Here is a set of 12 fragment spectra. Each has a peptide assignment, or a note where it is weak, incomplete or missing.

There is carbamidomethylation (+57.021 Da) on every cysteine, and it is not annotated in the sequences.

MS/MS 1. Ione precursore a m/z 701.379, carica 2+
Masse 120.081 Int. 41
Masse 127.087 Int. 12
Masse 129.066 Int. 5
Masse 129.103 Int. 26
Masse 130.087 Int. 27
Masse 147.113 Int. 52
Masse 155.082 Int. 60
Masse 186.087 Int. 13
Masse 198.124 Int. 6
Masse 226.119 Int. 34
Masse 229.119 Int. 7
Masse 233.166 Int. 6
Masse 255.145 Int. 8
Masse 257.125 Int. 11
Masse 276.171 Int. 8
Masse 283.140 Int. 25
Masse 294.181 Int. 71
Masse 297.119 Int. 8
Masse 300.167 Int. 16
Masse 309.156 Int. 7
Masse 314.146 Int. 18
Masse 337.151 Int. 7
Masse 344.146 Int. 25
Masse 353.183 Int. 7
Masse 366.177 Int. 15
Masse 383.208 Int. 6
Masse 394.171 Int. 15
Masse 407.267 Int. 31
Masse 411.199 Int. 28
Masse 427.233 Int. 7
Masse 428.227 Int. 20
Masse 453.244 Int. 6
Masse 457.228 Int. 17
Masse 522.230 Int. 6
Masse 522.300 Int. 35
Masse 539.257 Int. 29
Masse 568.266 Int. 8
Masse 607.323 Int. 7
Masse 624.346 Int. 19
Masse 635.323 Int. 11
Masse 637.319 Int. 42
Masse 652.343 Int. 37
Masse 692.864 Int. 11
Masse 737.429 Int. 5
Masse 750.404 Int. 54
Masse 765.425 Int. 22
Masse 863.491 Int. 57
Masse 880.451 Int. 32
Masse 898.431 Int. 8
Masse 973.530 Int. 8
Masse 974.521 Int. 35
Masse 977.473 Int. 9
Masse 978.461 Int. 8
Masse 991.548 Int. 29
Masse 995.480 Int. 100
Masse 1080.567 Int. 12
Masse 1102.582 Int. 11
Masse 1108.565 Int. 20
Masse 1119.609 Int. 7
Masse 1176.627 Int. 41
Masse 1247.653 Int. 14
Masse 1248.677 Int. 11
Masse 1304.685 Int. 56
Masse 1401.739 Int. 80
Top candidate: none found
Observed mass: 1400.743 Da

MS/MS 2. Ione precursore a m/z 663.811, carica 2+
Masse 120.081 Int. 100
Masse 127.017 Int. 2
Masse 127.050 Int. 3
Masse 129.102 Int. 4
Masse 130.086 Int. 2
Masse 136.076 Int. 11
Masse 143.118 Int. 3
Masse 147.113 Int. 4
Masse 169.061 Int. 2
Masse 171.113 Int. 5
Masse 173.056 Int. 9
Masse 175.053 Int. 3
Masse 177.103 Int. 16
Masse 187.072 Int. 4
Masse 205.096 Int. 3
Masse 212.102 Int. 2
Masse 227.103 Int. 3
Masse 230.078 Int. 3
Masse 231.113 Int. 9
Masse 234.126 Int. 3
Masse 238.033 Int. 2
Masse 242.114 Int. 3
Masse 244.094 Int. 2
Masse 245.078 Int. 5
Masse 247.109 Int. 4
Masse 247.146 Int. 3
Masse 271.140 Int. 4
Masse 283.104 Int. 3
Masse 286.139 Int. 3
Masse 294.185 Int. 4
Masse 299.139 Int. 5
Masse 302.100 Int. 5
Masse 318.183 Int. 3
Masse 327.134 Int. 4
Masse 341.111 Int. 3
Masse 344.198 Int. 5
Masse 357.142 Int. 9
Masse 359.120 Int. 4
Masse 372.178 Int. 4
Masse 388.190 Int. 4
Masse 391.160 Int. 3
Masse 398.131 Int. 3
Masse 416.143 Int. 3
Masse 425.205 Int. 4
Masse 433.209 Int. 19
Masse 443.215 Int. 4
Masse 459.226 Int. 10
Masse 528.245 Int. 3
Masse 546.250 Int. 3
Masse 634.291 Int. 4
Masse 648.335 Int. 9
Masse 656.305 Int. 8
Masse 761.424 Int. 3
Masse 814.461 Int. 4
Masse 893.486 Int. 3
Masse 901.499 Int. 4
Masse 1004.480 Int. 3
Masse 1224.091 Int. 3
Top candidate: no peptide assigned
Observed mass: 1325.607 Da

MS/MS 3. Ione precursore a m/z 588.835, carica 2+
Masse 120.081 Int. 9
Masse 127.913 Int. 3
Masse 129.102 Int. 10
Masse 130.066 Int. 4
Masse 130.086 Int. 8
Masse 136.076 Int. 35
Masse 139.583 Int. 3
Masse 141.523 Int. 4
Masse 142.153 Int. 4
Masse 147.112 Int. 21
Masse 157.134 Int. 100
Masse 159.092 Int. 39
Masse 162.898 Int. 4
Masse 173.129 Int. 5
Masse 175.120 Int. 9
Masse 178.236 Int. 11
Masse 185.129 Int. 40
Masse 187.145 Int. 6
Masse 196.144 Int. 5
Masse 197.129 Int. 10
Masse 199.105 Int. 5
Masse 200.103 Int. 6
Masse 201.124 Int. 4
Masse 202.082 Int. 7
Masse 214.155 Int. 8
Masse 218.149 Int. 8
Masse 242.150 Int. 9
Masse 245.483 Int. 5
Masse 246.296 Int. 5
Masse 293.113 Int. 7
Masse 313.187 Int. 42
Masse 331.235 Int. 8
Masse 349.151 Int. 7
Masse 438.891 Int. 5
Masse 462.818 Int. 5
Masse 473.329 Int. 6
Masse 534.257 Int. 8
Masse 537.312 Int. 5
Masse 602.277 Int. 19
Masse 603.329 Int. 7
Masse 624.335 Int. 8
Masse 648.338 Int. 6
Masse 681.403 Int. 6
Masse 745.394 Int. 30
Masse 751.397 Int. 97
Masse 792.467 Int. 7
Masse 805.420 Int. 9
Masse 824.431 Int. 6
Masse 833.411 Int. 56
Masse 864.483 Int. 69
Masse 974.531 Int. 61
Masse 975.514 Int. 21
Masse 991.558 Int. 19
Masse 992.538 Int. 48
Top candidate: AIQIYEQIAK
Confidence: 90%
Observed mass: 1175.655 Da
Peaks accounted for:
a2	157.134
y6	751.397
y7	864.483
y8-18	974.531
y8	992.538
b3	313.187
b2	185.129
immonium Y	136.076
y8-17	975.514
y1	147.112
y1-18	129.102
IQ internal	242.150
IQ-28 internal	214.155
y3	331.235
y2	218.149
y1-17	130.086
QIYE internal	534.257
YE internal	293.113
y2-17	201.124

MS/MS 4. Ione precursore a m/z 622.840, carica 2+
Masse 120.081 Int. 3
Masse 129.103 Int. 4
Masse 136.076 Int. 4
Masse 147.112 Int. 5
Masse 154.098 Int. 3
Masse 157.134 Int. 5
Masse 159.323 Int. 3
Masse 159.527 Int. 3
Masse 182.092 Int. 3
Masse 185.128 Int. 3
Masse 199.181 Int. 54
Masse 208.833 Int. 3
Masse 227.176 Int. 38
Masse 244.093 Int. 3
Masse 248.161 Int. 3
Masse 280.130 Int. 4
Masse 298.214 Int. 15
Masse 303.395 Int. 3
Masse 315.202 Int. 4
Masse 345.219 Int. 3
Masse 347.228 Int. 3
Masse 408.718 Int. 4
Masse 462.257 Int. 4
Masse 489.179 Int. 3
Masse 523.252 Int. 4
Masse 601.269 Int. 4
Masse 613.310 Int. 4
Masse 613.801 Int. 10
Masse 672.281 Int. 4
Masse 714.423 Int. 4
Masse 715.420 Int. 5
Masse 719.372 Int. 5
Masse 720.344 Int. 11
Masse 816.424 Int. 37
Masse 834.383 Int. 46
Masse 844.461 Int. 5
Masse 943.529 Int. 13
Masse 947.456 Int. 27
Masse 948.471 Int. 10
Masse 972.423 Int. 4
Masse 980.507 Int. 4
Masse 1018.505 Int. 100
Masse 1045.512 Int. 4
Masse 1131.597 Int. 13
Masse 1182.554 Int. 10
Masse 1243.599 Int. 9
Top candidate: no confident match
Observed mass: 1243.665 Da

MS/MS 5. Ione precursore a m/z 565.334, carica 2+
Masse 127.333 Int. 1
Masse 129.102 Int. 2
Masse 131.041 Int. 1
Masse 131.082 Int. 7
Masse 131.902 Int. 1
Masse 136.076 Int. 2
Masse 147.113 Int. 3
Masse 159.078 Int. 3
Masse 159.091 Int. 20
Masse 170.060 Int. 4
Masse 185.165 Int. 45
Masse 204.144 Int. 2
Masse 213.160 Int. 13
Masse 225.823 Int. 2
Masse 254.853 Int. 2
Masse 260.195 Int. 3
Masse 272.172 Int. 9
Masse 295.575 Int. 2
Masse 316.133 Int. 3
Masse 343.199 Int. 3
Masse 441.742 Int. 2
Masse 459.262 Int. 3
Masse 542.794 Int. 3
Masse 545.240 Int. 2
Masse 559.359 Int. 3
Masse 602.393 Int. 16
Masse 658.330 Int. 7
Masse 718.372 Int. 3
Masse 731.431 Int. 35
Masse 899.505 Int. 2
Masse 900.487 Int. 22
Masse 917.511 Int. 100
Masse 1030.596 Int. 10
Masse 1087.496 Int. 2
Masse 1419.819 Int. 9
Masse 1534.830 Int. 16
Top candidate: VLWETQILK
Confidence: 98%
Observed mass: 1128.653 Da
Peaks accounted for:
y7	917.511
a2	185.165
y6	731.431
y7-17	900.487
immonium W	159.091
y5	602.393
b2	213.160
y8	1030.596
TQI internal	343.199
y7(2+)	459.262
WE internal	316.133
y1	147.113
y2	260.195
WETQ internal	545.240
y7-18	899.505
y1-18	129.102

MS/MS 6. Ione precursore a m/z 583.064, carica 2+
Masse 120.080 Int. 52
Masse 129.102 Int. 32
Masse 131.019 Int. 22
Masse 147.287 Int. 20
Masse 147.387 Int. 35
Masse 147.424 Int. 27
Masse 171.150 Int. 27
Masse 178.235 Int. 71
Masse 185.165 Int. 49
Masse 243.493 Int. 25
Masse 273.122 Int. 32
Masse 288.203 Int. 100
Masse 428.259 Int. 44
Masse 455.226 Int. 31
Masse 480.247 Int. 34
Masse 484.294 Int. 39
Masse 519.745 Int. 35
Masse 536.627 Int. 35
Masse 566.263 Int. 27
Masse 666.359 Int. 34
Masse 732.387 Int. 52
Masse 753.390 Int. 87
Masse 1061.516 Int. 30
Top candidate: unidentified
Observed mass: 1164.113 Da

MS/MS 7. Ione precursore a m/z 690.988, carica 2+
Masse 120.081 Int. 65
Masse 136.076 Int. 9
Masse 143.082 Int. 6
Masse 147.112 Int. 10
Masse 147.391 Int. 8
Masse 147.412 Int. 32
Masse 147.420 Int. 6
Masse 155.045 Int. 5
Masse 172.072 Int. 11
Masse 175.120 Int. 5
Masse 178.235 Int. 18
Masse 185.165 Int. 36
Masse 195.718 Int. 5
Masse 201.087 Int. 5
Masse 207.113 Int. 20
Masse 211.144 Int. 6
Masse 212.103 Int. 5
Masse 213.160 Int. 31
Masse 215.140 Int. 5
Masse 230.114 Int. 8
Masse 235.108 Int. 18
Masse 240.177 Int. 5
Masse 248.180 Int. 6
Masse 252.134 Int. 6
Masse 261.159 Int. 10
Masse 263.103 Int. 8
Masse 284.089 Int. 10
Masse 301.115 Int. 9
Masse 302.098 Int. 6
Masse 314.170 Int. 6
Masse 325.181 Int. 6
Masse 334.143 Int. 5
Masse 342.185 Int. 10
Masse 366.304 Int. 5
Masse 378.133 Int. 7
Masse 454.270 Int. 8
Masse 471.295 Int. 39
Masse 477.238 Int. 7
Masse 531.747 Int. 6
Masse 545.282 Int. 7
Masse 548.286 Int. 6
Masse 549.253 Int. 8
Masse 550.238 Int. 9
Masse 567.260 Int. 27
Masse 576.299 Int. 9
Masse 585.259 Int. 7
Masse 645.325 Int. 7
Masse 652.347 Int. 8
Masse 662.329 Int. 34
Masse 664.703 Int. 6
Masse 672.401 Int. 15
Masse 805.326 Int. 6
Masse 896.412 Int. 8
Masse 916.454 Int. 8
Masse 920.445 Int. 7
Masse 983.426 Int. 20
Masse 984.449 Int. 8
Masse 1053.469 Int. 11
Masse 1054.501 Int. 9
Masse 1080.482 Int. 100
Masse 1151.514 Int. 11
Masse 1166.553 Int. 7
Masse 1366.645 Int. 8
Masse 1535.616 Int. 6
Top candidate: unassigned
Observed mass: 1379.961 Da

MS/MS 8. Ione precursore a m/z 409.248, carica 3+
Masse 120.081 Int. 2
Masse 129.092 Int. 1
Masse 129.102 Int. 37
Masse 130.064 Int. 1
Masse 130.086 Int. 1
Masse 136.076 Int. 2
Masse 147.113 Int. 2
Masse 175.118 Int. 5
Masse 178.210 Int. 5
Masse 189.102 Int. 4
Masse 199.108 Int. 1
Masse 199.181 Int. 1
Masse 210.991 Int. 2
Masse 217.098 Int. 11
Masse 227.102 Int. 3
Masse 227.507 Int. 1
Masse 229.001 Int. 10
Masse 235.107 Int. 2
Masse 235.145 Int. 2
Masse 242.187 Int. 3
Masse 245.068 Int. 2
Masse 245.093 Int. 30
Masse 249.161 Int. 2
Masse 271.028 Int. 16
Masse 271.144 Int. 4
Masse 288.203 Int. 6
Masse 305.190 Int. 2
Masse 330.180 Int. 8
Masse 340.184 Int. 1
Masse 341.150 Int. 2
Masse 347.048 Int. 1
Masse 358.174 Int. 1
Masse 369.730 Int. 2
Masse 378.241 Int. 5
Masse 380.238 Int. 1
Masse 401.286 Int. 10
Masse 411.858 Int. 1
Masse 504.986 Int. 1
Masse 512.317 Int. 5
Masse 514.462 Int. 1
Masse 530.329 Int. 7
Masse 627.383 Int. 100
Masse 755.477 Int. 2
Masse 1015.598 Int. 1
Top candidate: unassigned
Observed mass: 1224.722 Da

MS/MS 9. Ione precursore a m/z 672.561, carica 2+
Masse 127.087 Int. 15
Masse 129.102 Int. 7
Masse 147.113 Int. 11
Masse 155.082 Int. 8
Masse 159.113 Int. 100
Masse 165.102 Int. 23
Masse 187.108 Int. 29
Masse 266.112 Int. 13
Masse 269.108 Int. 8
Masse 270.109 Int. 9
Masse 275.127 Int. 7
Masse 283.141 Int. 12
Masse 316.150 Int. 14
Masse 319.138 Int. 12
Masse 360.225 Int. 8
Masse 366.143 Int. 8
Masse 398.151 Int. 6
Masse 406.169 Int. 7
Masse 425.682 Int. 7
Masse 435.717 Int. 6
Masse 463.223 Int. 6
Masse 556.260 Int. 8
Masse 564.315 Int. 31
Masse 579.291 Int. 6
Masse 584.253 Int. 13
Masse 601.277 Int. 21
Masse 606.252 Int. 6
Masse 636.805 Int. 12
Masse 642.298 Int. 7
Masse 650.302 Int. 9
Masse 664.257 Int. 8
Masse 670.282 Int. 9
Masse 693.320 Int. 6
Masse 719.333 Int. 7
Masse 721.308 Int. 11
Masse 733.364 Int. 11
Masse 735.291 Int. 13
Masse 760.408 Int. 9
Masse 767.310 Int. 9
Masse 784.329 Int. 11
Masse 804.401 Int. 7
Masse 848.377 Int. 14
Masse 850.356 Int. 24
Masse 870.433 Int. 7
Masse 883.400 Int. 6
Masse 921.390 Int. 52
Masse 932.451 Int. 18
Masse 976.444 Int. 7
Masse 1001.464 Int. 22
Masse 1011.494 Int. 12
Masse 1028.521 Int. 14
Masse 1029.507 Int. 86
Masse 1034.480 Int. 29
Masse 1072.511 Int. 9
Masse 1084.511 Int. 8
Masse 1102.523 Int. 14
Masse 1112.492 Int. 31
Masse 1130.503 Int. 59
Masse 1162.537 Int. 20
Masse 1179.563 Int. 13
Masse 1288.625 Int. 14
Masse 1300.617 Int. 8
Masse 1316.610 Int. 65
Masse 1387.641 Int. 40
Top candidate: no peptide assigned
Observed mass: 1343.107 Da

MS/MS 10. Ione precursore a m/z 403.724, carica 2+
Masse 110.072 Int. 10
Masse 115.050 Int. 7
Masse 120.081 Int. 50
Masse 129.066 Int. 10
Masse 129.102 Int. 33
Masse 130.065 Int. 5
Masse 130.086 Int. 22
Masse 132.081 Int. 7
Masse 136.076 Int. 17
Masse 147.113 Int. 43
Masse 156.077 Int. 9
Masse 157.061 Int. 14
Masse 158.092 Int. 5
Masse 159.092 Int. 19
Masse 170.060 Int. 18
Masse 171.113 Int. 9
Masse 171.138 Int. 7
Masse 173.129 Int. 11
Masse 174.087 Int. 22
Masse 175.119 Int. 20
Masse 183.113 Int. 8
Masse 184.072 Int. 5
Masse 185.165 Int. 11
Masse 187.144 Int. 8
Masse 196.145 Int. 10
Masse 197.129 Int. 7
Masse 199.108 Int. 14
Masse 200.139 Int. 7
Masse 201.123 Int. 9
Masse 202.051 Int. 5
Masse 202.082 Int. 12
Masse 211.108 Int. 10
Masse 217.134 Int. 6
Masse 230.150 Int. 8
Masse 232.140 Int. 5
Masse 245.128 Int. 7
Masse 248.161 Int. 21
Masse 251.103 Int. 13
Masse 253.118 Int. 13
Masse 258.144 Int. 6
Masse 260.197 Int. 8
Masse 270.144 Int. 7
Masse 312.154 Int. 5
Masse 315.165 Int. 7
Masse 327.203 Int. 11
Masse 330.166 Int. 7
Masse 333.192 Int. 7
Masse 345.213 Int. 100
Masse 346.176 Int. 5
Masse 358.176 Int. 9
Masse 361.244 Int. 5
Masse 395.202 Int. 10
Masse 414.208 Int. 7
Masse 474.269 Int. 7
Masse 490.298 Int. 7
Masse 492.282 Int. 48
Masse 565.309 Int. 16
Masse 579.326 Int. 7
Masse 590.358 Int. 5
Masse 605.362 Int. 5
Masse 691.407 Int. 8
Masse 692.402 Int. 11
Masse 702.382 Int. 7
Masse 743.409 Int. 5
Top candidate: NSLFPTK
Confidence: 95%
Observed mass: 805.433 Da
Peaks accounted for:
y3	345.213
immonium F	120.081
y4	492.282
y1	147.113
y1-18	129.102
a2	174.087
y1-17	130.086
y2	248.161
PT internal	199.108
b2	202.082
y3-18	327.203
SL-28 internal	173.129
y6	692.402
PT-28 internal	171.113
SL internal	201.123
SL-18 internal	183.113
y2-18	230.150
y4-18	474.269
FP internal	245.128
b3	315.165
FP-28 internal	217.134
b2-18	184.072
FPT internal	346.176
y5	605.362

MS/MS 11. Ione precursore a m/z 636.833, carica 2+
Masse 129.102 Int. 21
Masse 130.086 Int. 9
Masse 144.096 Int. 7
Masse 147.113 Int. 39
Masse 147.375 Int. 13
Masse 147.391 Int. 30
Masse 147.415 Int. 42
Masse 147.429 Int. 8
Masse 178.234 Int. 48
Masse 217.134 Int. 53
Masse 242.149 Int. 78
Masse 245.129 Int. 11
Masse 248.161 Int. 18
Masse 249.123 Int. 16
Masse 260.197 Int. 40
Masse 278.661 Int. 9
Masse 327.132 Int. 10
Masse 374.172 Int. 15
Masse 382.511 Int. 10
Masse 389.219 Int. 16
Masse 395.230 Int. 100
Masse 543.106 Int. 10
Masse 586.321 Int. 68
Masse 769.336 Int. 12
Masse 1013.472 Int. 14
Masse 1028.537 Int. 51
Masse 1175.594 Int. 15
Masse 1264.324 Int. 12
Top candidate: no confident match
Observed mass: 1271.651 Da

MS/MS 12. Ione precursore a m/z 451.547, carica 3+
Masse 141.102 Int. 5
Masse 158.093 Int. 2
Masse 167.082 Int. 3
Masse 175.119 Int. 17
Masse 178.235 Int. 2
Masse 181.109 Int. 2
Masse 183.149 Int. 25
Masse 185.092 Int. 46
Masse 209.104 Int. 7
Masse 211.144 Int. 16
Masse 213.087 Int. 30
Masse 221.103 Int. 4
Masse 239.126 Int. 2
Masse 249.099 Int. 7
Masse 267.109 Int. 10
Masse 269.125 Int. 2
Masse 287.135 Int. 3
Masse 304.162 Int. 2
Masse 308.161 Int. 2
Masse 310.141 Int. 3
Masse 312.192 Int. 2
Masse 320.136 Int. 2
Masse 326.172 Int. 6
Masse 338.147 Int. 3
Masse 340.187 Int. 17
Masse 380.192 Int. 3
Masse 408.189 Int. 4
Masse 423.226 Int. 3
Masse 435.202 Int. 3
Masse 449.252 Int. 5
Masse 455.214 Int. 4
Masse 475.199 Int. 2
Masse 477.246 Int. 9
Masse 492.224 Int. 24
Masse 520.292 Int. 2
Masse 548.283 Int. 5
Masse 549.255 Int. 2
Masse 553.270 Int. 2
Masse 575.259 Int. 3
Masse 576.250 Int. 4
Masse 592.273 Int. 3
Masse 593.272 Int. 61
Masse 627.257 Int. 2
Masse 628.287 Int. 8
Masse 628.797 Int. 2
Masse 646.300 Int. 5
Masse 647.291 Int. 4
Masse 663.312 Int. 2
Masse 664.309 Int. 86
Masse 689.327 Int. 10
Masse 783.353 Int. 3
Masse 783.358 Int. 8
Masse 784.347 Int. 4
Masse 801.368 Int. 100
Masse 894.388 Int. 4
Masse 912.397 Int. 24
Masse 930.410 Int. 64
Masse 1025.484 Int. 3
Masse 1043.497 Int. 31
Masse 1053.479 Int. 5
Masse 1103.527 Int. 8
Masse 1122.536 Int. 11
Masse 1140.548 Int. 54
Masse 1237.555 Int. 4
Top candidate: none found
Observed mass: 1351.619 Da

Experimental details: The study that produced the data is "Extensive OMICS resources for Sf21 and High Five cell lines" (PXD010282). The study covers Spodoptera frugiperda and Trichoplusia ni. The digest was prepared with trypsin. Where isotope peaks gave a fragment's charge, it was converted to its singly charged m/z.